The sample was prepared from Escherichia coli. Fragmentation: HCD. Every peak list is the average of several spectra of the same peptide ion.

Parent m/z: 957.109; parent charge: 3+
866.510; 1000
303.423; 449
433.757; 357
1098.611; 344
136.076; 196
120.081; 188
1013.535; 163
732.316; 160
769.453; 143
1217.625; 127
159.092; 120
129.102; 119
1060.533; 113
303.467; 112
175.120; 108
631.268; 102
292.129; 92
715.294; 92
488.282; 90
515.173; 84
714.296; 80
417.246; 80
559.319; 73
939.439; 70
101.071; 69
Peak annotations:
175.120,y1 +R
417.246,y3 +IE
488.282,y4 +A
559.319,y5 +A
769.453,y7 +PL
866.510,y8 +P
433.757,y8^2
1013.535,y9 +M(ox)
1217.625,y11 +GF
631.268,b7
732.316,b8 +T
515.173,b6-17
715.294,b8-17
101.071,a1
292.129,internal-GFS
120.081,immonium F
Best candidate: QGGSSDVTPN(deam)GFSAMNTGFM(ox)PPLAAIER
Confidence: medium
Not ruled out: QGGSSDVTPNGFSAMN(deam)TGFM(ox)PPLAAIER (very low)
Same sequence; the site is what is uncertain.